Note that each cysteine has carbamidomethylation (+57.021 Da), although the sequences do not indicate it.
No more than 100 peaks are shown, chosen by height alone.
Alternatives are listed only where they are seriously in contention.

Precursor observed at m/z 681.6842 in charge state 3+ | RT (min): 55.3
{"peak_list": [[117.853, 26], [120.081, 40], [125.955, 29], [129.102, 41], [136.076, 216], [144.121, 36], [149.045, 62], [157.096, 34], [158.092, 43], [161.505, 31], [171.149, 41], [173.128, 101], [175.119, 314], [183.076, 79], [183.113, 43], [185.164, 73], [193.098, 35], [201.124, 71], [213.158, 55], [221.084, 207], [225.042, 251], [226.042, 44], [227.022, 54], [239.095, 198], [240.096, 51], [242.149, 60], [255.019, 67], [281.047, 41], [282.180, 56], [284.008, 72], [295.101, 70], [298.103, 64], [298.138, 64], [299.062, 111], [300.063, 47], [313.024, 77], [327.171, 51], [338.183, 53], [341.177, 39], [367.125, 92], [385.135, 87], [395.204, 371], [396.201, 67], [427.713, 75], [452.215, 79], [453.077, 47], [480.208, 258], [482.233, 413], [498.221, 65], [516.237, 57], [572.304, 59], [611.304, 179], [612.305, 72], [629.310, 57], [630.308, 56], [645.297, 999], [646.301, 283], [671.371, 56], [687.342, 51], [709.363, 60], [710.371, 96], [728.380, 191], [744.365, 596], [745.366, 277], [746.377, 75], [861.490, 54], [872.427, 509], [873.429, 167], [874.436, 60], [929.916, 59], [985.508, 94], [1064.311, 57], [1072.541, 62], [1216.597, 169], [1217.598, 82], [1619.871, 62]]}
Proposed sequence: EADSLLVVGSSLQVYSGYR 99%
Modified residues: none | Chemical formula: C90H143N23O31 | Theoretical neutral mass: 2042.0320 Da | Precursor error: -0.6 ppm | Cleavages seen: 12 of 18 | Source protein: NAD-dependent protein lipoamidase sirtuin-4, mitochondrial (SIRT4, Q9Y6E7) | Neutral mass: 2042.031 Da
Matched peaks: {"645.297": "y5+", "744.365": "y6+", "872.427": "y7+", "482.233": "y4+", "395.204": "y3+", "175.119": "y1+", "646.301": "y5+ 13C", "745.366": "y6+ 13C", "136.076": "immonium Y", "728.380": "b7+", "611.304": "b6-H2O+", "1216.597": "y11+", "873.429": "y7+ 13C", "173.128": "internal SL-CO", "710.371": "b7-H2O+", "985.508": "y8+", "385.135": "b4-H2O+", "1217.598": "y11+ 13C", "183.076": "b2-H2O+", "427.713": "y7-H2O++", "185.164": "internal LV-CO", "612.305": "b6-H2O+ 13C", "201.124": "internal SL", "498.221": "b5-H2O+", "298.103": "b3-H2O+", "1072.541": "y9+", "874.436": "y7+ 13C2", "242.149": "internal LQ", "629.310": "b6+", "213.158": "internal LV", "338.183": "y2+", "183.113": "internal SL-H2O", "158.092": "y1-NH3+", "129.102": "internal VG-CO", "157.096": "internal VG"}

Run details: The sample was obtained from Homo sapiens. Enzyme used for proteolysis: trypsin. The method of fragmentation was HCD.